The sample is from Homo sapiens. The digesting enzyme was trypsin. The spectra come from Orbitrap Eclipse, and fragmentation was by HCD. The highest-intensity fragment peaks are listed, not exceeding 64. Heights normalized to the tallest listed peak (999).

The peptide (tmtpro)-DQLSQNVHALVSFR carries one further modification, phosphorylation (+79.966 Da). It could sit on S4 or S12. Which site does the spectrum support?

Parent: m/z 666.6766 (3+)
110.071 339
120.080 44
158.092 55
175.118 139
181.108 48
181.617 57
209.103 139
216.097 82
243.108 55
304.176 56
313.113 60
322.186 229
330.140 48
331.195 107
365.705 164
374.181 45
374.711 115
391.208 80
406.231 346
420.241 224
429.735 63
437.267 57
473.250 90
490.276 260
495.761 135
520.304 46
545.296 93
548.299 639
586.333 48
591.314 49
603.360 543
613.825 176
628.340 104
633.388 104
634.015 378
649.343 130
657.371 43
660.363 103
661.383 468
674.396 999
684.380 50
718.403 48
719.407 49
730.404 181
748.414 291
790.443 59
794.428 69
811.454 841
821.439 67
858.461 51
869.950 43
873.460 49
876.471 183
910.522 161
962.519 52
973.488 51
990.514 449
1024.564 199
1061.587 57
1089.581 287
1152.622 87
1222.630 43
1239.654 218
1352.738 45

Ion(s) b4 at 748.414, b6 at 990.514 and b7 at 1089.581: match for S12, no match for S4. (tmtpro)-DQLSQNVHALVS(ph)FR, modified at S12.

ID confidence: 99%
Peaks accounted for: 175.118 [y1], 322.186 [y2], 420.241 [b1], 548.299 [b2], 661.383 [b3], 748.414 [b4], 876.471 [b5], 990.514 [b6], 1089.581 [b7], 613.825 [b8^2+], 649.343 [b9^2+], 158.092 [y1-NH3], 304.176 [y2-H2O], 391.208 [y3-H3PO4], 490.276 [y4-H3PO4], 603.360 [y5-H3PO4], 674.396 [y6-H3PO4], 811.454 [y7-H3PO4], 406.231 [y7-H3PO4^2+], 910.522 [y8-H3PO4], 1024.564 [y9-H3PO4], 1152.622 [y10-H3PO4], 1239.654 [y11-H3PO4], 1352.738 [y12-H3PO4], 730.404 [b4-H2O], 858.461 [b5-H2O], 973.488 [b6-NH3], 520.304 [a2], 633.388 [a3], 962.519 [a6], 1061.587 [a7], 634.015 [parent-H3PO4^3+], 181.108 [int. HA-CO], 209.103 [int. HA], 216.097 [int. SQ], 243.108 [int. QN], 330.140 [int. SQN], 110.071 [Imm-H], 120.080 [Imm-F]